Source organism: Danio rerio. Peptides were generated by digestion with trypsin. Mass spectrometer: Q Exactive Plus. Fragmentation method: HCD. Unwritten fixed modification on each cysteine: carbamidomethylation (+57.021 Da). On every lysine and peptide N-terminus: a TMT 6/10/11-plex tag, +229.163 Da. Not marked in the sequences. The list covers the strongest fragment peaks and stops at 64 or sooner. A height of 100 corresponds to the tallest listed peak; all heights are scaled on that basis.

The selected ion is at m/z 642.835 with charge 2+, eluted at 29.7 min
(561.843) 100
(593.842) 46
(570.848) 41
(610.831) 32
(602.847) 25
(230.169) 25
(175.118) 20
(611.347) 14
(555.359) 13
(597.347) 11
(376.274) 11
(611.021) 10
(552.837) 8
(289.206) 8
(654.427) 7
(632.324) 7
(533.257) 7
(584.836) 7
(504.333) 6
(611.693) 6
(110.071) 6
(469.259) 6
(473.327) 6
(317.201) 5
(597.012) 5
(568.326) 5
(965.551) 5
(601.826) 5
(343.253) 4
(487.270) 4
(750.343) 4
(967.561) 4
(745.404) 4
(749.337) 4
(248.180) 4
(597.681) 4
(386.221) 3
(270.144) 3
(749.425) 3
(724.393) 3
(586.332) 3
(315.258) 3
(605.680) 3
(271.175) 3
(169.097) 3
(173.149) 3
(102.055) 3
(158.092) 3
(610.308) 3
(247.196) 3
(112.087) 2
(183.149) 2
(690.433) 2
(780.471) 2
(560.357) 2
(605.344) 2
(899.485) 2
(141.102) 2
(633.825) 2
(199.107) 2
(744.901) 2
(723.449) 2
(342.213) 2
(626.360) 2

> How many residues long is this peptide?
It contains 9 residues.

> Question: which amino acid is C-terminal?
Residue: arginine (R).

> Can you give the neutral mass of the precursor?
It comes to 1283.655 Da, via (m/z − 1.00728) × 2.

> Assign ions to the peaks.
- y1 +R, 175.118
- y5, 555.359
- y6 +V, 654.427
- b1 +S, 317.201
- y1-NH3, 158.092
- y2-NH3, 271.175
- y3-NH3, 342.213
- y7-H3PO4, 723.449
- b3-H3PO4, 533.257
- b4-H3PO4, 632.324
- b7-H3PO4, 899.485
- a1, 289.206
- precursor-H3PO4²⁺, 593.842
- precursor-CH4SO²⁺, 610.831
- precursor-H2O²⁺, 633.825
- imm. R-NH3, 112.087
- tag ion, 230.169

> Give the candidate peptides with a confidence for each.
SM[Oxidation]S[Phospho]VPVALR
Certainty: fairly confident